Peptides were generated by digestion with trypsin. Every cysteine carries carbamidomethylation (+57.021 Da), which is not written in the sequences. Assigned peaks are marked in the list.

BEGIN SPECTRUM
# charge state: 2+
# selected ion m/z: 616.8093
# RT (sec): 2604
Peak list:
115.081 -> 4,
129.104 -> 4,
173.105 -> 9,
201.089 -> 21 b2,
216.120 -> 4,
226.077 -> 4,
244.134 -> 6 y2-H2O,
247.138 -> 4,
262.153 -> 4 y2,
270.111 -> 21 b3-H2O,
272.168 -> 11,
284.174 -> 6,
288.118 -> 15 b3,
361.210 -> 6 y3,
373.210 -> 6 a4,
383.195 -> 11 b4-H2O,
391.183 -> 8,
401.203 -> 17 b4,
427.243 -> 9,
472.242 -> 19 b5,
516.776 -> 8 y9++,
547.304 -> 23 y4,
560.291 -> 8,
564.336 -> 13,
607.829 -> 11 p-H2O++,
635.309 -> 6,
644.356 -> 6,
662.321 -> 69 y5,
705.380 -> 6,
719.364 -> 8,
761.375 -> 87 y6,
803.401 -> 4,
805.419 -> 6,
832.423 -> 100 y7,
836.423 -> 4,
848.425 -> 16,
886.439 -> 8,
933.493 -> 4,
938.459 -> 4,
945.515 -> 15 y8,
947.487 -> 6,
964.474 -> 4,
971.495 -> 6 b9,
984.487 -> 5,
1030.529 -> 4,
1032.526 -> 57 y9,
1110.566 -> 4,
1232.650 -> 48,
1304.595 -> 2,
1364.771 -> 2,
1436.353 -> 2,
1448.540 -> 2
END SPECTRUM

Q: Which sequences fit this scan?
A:
1. AESLAVDWVSR	0.90

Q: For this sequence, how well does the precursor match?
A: By calculation the m/z is 616.8171, which means an error of -12.7 ppm.